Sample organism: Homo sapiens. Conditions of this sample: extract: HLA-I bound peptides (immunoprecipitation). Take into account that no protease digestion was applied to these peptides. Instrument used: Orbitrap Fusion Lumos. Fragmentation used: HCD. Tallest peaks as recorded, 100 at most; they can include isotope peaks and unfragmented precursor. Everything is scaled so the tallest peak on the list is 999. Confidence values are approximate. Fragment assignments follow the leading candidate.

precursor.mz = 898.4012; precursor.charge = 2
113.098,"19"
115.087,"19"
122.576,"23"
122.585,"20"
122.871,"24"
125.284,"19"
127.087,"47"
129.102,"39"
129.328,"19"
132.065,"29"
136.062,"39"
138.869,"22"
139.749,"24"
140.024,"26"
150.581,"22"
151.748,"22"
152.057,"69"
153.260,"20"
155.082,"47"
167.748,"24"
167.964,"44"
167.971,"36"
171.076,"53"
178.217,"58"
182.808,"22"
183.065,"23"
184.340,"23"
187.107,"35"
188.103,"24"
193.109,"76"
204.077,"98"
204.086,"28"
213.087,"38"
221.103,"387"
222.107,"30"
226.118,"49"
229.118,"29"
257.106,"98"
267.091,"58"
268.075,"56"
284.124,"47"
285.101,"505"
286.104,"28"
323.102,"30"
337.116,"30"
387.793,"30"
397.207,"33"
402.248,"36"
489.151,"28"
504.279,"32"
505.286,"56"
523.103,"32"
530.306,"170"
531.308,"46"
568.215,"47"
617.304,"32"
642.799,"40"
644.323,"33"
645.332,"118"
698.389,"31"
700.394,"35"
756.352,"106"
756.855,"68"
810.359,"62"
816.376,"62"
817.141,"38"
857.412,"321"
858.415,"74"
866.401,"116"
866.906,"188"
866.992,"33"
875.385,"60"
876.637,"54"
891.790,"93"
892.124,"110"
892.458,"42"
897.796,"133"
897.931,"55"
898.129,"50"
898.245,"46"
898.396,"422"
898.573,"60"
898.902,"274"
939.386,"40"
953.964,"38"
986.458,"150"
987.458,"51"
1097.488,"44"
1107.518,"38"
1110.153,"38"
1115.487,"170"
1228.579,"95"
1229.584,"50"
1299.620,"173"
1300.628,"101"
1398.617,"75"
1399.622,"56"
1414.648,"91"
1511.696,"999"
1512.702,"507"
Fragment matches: {"402.248": "y3+", "530.306": "y4+", "645.332": "y5+", "857.412": "y7+", "986.458": "y8+", "1115.487": "y9+", "1228.579": "y10+", "1299.620": "y11+", "1414.648": "y12+", "1511.696": "y13+", "756.352": "y13++", "285.101": "b2+", "568.215": "b5+", "939.386": "b8+", "1097.488": "y9-H2O+", "816.376": "y14-NH3++", "221.103": "b2-CH4SO+", "267.091": "b2-H2O+", "617.304": "b6-CH4SO+", "875.385": "b8-CH4SO+", "257.106": "a2+", "866.401": "precursor-CH4SO++", "898.396": "precursor++", "213.087": "internal PD", "284.124": "internal PDA", "397.207": "internal PDAL", "222.107": "b2-CH4SO+ isotope", "286.104": "b2+ isotope", "531.308": "y4+ isotope", "756.855": "y13++ isotope", "858.415": "y7+ isotope", "866.906": "precursor-CH4SO++ isotope", "898.902": "precursor++ isotope", "987.458": "y8+ isotope", "1229.584": "y10+ isotope", "1300.628": "y11+ isotope", "1512.702": "y13+ isotope"}
Top hit: M[Oxidation]HPDALEEPDDQNRI
Assignment confidence: 0.99
Theoretical neutral mass: 1794.7843 Da
Precursor error: +2.0 ppm
Share of listed intensity explained: 69%
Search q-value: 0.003
Source protein: Low affinity immunoglobulin gamma Fc region receptor II-b (FCGR2B, P31994)
Neutral mass: 1794.788 Da
Residues the ladder does not order: M1-H2, P9-D10, N13-I15